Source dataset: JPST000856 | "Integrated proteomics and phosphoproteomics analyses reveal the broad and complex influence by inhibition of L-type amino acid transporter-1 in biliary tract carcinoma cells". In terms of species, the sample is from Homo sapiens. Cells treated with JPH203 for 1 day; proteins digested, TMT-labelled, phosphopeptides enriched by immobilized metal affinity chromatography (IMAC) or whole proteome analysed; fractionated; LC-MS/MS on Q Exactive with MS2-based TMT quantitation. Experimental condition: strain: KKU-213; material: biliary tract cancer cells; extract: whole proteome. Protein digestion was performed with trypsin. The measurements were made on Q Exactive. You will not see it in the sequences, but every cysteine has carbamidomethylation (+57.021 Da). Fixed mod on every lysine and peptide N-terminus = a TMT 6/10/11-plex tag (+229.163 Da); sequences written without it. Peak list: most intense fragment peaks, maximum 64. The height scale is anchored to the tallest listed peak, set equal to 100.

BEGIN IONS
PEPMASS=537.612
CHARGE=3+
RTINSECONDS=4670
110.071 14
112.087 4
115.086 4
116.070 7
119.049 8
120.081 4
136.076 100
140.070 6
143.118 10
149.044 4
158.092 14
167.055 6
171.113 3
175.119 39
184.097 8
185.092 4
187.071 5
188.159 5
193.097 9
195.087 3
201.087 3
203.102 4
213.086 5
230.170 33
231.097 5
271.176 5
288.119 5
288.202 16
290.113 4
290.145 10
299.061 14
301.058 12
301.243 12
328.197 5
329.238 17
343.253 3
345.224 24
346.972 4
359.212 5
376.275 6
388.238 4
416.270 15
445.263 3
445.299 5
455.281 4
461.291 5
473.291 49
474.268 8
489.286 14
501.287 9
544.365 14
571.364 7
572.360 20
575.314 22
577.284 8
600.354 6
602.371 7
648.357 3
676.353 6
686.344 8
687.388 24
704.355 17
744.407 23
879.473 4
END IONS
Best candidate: VSGVDGYETEGIR
Assignment confidence: secure, 99%
Close rivals: nothing close
Elemental formula: C66[13C]4H112N17[15N]O25
Calculated mass: 1609.8151 Da
Explained intensity: 70%
Source protein: DNA replication licensing factor MCM6 (MCM6, Q14566)
Residues: 270-282
Organism: Homo sapiens
Measured neutral mass: 1609.814 Da
Order taken from the database: none
Explained peaks:
- immonium Y, 136.076
- b3, 473.291
- y1, 175.119
- cleaved tag, 230.170
- y3, 345.224
- b5, 687.388
- b6, 744.407
- y5, 575.314
- b4, 572.360
- b1, 329.238
- y6, 704.355
- y2, 288.202
- b2, 416.270
- a4, 544.365
- y1-NH3, 158.092
- a1, 301.243
- internal GI-CO, 143.118
- y4, 474.268
- y6-H2O, 686.344
- internal ET-H2O, 213.086
- y3-NH3, 328.197
- a3, 445.299
- internal EG, 187.071
- internal TEG, 288.119
- internal ET, 231.097
- y2-NH3, 271.176
- immonium R-NH3, 112.087
- internal ET-CO, 203.102
- b3-H2O, 455.281
- internal GI, 171.113